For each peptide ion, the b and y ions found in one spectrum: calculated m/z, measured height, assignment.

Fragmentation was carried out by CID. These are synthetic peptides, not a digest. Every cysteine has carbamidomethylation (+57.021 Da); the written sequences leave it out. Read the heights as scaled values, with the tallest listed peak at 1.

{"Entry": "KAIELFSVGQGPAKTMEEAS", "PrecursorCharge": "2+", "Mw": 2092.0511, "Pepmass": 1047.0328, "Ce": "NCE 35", "msms": [[442.266, 0.020, "b4"], [537.303, 0.020, "b10(2+)"], [555.350, 0.050, "b5"], [566.213, 0.020, "y5"], [667.260, 0.020, "y6"], [696.327, 0.010, "y14(2+)"], [702.419, 0.130, "b6"], [713.906, 0.010, "b14(2+)"], [764.430, 0.030, "b15(2+)"], [789.451, 0.070, "b7"], [795.355, 0.060, "y7"], [826.403, 0.030, "y16(2+)"], [829.950, 0.080, "b16(2+)"], [866.392, 0.020, "y8"], [888.519, 0.370, "b8"], [890.925, 0.030, "y17(2+)"], [894.472, 0.110, "b17(2+)"], [945.540, 0.230, "b9"], [947.467, 0.020, "y18(2+)"], [958.993, 0.380, "b18(2+)"], [963.445, 0.090, "y9"], [982.985, 0.060, "y19(2+)"], [994.512, 1.000, "b19(2+)"], [1020.467, 0.200, "y10"], [1073.599, 0.140, "b10"], [1130.620, 0.090, "b11"], [1148.525, 0.040, "y11"], [1205.547, 0.310, "y12"], [1227.673, 0.020, "b12"], [1298.710, 0.080, "b13"], [1304.615, 0.070, "y13"], [1391.647, 0.140, "y14"], [1426.805, 0.100, "b14"], [1527.853, 0.020, "b15"], [1538.716, 0.080, "y15"], [1651.800, 0.040, "y16"], [1658.893, 0.030, "b16"], [1780.842, 0.030, "y17"]]}

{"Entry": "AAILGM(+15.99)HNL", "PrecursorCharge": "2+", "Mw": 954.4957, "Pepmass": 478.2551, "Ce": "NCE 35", "msms": [[143.081, 0.010, "b2"], [256.166, 0.460, "b3"], [350.676, 0.050, "y6(2+)"], [369.250, 0.280, "b4"], [383.204, 0.070, "y3"], [407.218, 0.600, "y7(2+)"], [412.708, 0.320, "b8(2+)"], [426.271, 0.060, "b5"], [442.737, 0.060, "y8(2+)"], [530.239, 0.090, "y4"], [573.307, 0.030, "b6"], [587.261, 1.000, "y5"], [700.345, 0.560, "y6"], [710.365, 0.020, "b7"], [813.429, 0.090, "y7"], [824.408, 0.050, "b8"]]}

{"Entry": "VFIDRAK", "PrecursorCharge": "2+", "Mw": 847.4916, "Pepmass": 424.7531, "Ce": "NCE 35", "msms": [[147.113, 0.010, "y1"], [247.144, 0.310, "b2"], [301.685, 0.080, "y5(2+)"], [360.228, 0.020, "b3"], [374.251, 0.170, "y3"], [375.219, 0.400, "y6(2+)"], [475.255, 0.070, "b4"], [489.278, 0.200, "y4"], [602.362, 1.000, "y5"], [631.356, 0.020, "b5"], [702.393, 0.050, "b6"], [749.430, 0.100, "y6"]]}

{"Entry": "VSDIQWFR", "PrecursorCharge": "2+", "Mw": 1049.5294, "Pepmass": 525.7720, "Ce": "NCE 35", "msms": [[175.119, 0.070, "y1"], [187.108, 0.130, "b2"], [302.135, 0.240, "b3"], [322.187, 0.290, "y2"], [375.208, 0.020, "y5(2+)"], [415.219, 0.250, "b4"], [432.722, 0.050, "y6(2+)"], [476.238, 0.060, "y7(2+)"], [508.267, 0.840, "y3"], [543.277, 0.210, "b5"], [636.325, 1.000, "y4"], [729.357, 0.150, "b6"], [749.409, 0.270, "y5"], [864.436, 0.790, "y6"], [876.425, 0.110, "b7"], [951.468, 0.320, "y7"]]}

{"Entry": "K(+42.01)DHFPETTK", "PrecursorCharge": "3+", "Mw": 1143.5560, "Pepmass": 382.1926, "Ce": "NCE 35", "msms": [[147.113, 0.060, "y1"], [212.103, 0.040, "b3(2+)"], [248.160, 0.030, "y2"], [286.140, 0.370, "b2"], [288.155, 0.930, "y5(2+)"], [334.164, 0.050, "b5(2+)"], [349.208, 0.290, "y3"], [361.690, 0.600, "y6(2+)"], [398.685, 0.160, "b6(2+)"], [423.199, 1.000, "b3"], [430.219, 0.080, "y7(2+)"], [449.209, 0.060, "b7(2+)"], [478.251, 0.230, "y4"], [487.733, 0.250, "y8(2+)"], [499.733, 0.060, "b8(2+)"], [570.267, 0.450, "b4"], [575.304, 0.900, "y5"], [722.372, 0.030, "y6"], [796.362, 0.030, "b6"], [897.410, 0.020, "b7"]]}

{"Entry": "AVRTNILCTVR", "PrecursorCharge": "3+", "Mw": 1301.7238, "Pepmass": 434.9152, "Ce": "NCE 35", "msms": [[175.119, 0.010, "y1"], [268.136, 0.130, "y4(2+)"], [271.656, 0.010, "b5(2+)"], [274.187, 0.030, "y2"], [324.679, 0.210, "y5(2+)"], [328.198, 0.260, "b6(2+)"], [375.235, 0.150, "y3"], [381.221, 0.010, "y6(2+)"], [384.740, 0.830, "b7(2+)"], [428.262, 0.040, "b4"], [464.755, 0.140, "b8(2+)"], [515.279, 0.020, "b9(2+)"], [535.266, 1.000, "y4"], [542.305, 0.050, "b5"], [566.816, 0.080, "y9(2+)"], [648.350, 0.210, "y5"], [655.389, 0.430, "b6"], [768.473, 0.050, "b7"]]}

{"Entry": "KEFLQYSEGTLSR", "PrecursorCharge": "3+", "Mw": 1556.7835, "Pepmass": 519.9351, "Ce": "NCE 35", "msms": [[175.119, 0.066, "y1"], [238.645, 0.022, "y4(2+)"], [258.145, 0.154, "b2"], [259.652, 0.022, "b4(2+)"], [262.151, 0.308, "y2"], [267.156, 0.022, "y5(2+)"], [323.682, 0.231, "b5(2+)"], [331.677, 0.033, "y6(2+)"], [375.235, 0.461, "y3"], [405.213, 0.363, "b3"], [448.729, 0.681, "b7(2+)"], [456.725, 0.220, "y8(2+)"], [476.283, 0.286, "y4"], [513.251, 0.417, "b8(2+)"], [518.297, 0.066, "b4"], [533.304, 1.000, "y5"], [541.761, 0.110, "b9(2+)"], [577.296, 0.033, "y10(2+)"], [592.285, 0.275, "b10(2+)"], [646.356, 0.637, "b5"], [648.827, 0.330, "b11(2+)"], [650.830, 0.033, "y11(2+)"], [662.347, 0.297, "y6"], [692.343, 0.110, "b12(2+)"], [715.352, 0.033, "y12(2+)"], [749.379, 0.176, "y7"], [809.419, 0.450, "b6"], [896.451, 0.110, "b7"], [912.442, 0.099, "y8"], [1025.494, 0.055, "b8"]]}

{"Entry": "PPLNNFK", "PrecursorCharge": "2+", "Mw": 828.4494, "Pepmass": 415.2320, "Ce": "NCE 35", "msms": [[147.113, 0.060, "y1"], [195.113, 0.020, "b2"], [294.181, 0.040, "y2"], [308.197, 0.020, "b3"], [318.179, 0.010, "y5(2+)"], [366.706, 0.960, "y6(2+)"], [408.224, 0.020, "y3"], [422.240, 0.030, "b4"], [522.267, 0.070, "y4"], [536.283, 0.110, "b5"], [635.351, 0.210, "y5"], [683.351, 0.160, "b6"], [732.404, 1.000, "y6"]]}

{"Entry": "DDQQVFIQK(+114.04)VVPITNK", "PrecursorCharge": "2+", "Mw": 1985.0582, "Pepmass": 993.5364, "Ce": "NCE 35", "msms": [[359.120, 0.020, "b3"], [362.203, 0.090, "y3"], [475.287, 0.020, "y4"], [487.178, 0.070, "b4"], [572.340, 1.000, "y5"], [586.247, 0.120, "b5"], [671.409, 0.250, "y6"], [700.917, 0.020, "y11(2+)"], [733.315, 0.090, "b6"], [750.451, 0.010, "y12(2+)"], [770.477, 0.090, "y7"], [812.938, 0.020, "b13(2+)"], [814.480, 0.020, "y13(2+)"], [846.399, 0.150, "b7"], [863.462, 0.010, "b14(2+)"], [878.509, 0.070, "y14(2+)"], [974.458, 0.060, "b8"], [1012.615, 0.120, "y8"], [1140.674, 0.200, "y9"], [1216.596, 0.030, "b9"], [1253.758, 0.190, "y10"], [1315.664, 0.070, "b10"], [1400.826, 0.360, "y11"], [1414.733, 0.380, "b11"], [1499.894, 0.070, "y12"], [1624.869, 0.070, "b13"], [1725.917, 0.020, "b14"]]}

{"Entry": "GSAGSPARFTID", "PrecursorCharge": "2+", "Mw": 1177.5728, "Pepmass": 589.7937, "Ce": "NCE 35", "msms": [[216.098, 0.013, "b3"], [247.129, 0.105, "y2"], [273.119, 0.026, "b4"], [342.675, 0.053, "b8(2+)"], [348.177, 0.066, "y3"], [360.151, 0.118, "b5"], [410.222, 0.066, "y7(2+)"], [416.209, 0.066, "b9(2+)"], [453.738, 0.039, "y8(2+)"], [466.733, 0.184, "b10(2+)"], [482.248, 0.079, "y9(2+)"], [495.245, 0.171, "y4"], [517.767, 0.145, "y10(2+)"], [523.275, 1.000, "b11(2+)"], [528.241, 0.303, "b7"], [561.283, 0.237, "y11(2+)"], [651.346, 0.066, "y5"], [684.342, 0.132, "b8"], [722.383, 0.039, "y6"], [819.436, 0.710, "y7"], [831.411, 0.066, "b9"], [906.468, 0.079, "y8"], [932.458, 0.250, "b10"], [963.489, 0.079, "y9"]]}

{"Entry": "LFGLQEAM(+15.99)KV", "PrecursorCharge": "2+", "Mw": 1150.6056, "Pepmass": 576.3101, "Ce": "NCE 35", "msms": [[246.181, 0.120, "y2"], [261.160, 0.250, "b2"], [318.181, 0.220, "b3"], [361.181, 0.020, "y6(2+)"], [393.217, 0.100, "y3"], [431.265, 0.110, "b4"], [446.234, 0.070, "y8(2+)"], [464.254, 0.120, "y4"], [517.771, 0.380, "b9(2+)"], [519.768, 0.280, "y9(2+)"], [559.324, 0.190, "b5"], [593.296, 0.200, "y5"], [688.366, 0.110, "b6"], [721.355, 0.370, "y6"], [759.404, 0.080, "b7"], [834.439, 0.070, "y7"], [891.460, 1.000, "y8"], [906.439, 0.290, "b8"], [1034.534, 0.060, "b9"], [1038.529, 0.040, "y9"]]}